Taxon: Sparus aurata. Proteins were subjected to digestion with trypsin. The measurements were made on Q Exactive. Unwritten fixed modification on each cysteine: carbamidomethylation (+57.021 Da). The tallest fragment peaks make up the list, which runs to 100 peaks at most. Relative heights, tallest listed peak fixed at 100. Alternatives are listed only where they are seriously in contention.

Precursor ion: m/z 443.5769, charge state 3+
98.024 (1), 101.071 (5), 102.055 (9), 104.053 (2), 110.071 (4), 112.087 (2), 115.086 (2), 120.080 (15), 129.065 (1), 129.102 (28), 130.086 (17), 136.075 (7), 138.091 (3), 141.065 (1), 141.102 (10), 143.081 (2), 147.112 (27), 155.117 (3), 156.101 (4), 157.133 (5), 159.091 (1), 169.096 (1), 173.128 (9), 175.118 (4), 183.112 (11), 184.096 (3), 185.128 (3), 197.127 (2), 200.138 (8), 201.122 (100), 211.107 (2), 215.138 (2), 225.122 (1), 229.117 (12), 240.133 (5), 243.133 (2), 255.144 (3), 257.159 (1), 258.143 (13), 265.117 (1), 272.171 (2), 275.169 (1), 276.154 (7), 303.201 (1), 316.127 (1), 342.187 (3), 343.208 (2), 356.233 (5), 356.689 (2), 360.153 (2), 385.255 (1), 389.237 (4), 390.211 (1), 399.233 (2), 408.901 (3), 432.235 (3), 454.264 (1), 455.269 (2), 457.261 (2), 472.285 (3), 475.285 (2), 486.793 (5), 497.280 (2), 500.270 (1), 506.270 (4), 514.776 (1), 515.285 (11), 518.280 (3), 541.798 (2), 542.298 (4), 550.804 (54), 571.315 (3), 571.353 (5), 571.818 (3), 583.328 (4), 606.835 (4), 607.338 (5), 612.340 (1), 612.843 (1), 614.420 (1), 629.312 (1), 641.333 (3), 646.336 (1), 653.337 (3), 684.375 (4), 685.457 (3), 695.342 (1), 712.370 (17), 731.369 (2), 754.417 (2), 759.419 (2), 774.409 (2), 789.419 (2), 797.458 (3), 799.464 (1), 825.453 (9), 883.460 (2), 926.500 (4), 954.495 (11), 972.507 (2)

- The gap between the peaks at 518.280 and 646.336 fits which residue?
  The match is glutamine (Q): gap 128.056, residue mass 128.059.

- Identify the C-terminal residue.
  Lysine, i.e. K.

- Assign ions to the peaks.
  101.071,Imm-Q
102.055,Imm-E
112.087,Imm-R-NH3
129.102,y1-H2O
130.086,y1-NH3
147.112,y1
157.133,int LA-CO
185.128,int LA
201.122,a2
211.107,b2-H2O
215.138,int EL-CO
225.122,int EL-H2O
229.117,b2
243.133,int EL
258.143,y2-H2O
276.154,y2
342.187,int ANR
389.237,y3
455.269,int LANR
500.270,y4-H2O
515.285,y8^2+
518.280,y4
541.798,y9-H2O^2+
550.804,y9^2+
629.312,y5-NH3
646.336,y5
759.419,y6

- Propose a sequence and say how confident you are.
  DLANRLQELEK
Match probability: 99%
Runners-up: none found